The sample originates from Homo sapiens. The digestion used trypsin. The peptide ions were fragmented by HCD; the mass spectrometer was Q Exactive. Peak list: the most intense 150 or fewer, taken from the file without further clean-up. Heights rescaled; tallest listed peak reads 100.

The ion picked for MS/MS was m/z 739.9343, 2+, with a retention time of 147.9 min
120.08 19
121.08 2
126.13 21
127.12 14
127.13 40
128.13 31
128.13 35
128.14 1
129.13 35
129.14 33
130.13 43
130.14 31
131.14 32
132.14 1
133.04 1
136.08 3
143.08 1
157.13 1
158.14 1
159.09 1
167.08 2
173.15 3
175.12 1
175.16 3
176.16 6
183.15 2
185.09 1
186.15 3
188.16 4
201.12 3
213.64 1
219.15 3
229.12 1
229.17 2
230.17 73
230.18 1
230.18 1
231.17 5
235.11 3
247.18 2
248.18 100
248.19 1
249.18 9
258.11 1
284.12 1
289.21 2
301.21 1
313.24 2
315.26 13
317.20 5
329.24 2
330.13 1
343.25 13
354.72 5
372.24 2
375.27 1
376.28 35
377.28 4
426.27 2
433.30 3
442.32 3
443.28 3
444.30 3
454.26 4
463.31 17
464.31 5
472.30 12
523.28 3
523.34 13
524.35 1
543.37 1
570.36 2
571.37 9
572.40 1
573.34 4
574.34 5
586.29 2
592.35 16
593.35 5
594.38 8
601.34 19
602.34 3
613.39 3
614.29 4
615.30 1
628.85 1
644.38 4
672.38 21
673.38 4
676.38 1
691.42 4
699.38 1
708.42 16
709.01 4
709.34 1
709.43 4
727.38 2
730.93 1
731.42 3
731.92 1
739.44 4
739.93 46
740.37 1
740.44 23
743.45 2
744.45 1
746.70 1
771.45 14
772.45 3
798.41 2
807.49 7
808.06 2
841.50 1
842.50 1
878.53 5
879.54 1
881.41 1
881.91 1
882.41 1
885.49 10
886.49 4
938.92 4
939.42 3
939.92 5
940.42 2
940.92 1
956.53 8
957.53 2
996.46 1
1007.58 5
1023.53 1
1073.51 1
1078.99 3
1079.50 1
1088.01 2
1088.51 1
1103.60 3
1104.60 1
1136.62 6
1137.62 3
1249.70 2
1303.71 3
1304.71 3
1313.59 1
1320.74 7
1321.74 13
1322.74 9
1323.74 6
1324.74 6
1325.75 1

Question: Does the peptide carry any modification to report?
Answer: Yes. On the peptide: a TMT 6/10/11-plex tag on the N-terminus and a TMT 6/10/11-plex tag on K9.

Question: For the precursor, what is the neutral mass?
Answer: 1477.854 Da, obtained as 2 × (m/z − 1.00728).

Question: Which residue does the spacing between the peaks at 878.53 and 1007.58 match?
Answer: A gap of 129.05 fits glutamate (E), residue mass 129.04.

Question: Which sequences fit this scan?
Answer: {"(tmt)-IEEAVNAFK(tmt)": "near certain, 99%"}

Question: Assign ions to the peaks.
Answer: y1 +K(tmt) at 376.28 | y2 +F at 523.34 | y3 +A at 594.38 | y4 +N at 708.42 | y4++ at 354.72 | y5 +V at 807.49 | y6 +A at 878.53 | y7 +E at 1007.58 | y8 +E at 1136.62 | b1 +(tmt)-I at 343.25 | b2 +E at 472.30 | b3 +E at 601.34 | b4 +A at 672.38 | b5 +V at 771.45 | b6 +N at 885.49 | b7 +A at 956.53 | b8 +F at 1103.60 | a1 at 315.26 | a2 at 444.30 | a3 at 573.34 | a4 at 644.38 | a5 at 743.45 | precursor-H2O++ at 730.93 | precursor-NH3++ at 731.42 | precursor++ at 739.93 | internal-EEA at 330.13 | immonium F at 120.08 | whole tag at 230.17 | reporter ion at 126.13 | reporter ion at 127.12 | reporter ion at 127.13 | reporter ion at 128.13 | reporter ion at 128.13 | reporter ion at 128.14 | reporter ion at 129.13 | reporter ion at 129.14 | reporter ion at 130.13 | reporter ion at 130.14 | reporter ion at 131.14 | immonium F 13C at 121.08 | reporter ion 13C at 132.14 | whole tag 13C at 231.17 | y1 13C at 377.28 | y2 13C at 524.35 | b3 13C at 602.34 | b4 13C at 673.38 | y4 13C at 709.43 | precursor-NH3++ 13C at 731.92 | precursor++ 13C at 740.44 | a5 13C at 744.45 | b5 13C at 772.45 | y6 13C at 879.54 | b6 13C at 886.49 | b7 13C at 957.53 | b8 13C at 1104.60 | y8 13C at 1137.62

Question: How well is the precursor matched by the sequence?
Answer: Calculation gives m/z 739.9346, hence an error of -0.4 ppm.

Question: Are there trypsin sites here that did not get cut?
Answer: Count: 0.

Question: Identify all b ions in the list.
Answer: b1, b2, b3, b4, b5, b6, b7 and b8.